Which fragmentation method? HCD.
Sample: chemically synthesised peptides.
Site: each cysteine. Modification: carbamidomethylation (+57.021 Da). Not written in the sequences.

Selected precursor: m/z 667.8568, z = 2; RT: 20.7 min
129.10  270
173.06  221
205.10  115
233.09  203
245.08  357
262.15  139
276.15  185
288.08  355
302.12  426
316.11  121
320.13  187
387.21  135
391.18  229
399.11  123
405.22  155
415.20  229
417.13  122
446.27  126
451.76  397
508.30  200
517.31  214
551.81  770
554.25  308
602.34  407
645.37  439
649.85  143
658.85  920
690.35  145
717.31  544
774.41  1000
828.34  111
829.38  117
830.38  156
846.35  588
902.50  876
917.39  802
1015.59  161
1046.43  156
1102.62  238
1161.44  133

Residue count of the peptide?
It has 12 residues.

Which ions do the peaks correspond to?
  262.15 y2 +SR
  446.27 y4 +AI
  517.31 y5 +A
  645.37 y6 +Q
  774.41 y7 +E
  902.50 y8 +K
  451.76 y8++
  1015.59 y9 +I
  508.30 y9++
  1102.62 y10 +S
  551.81 y10++
  602.34 y11++ +T
  233.09 b2 +MT
  320.13 b3 +S
  690.35 b6 +IKE
  302.12 b3-H2O
  415.20 b4-H2O
  205.10 a2
  658.85 precursor-H2O++

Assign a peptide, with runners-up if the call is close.
MTSIKEQAAISR, 99%

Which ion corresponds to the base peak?
The annotation at m/z 774.41 is y7, which stands for the last 7 residues (EQAAISR), charge 1+.

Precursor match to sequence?
A theoretical m/z of 667.8585 puts the error at -2.5 ppm.

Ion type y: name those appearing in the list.
y2, y4, y5, y6, y7, y8, y9, y10 and y11.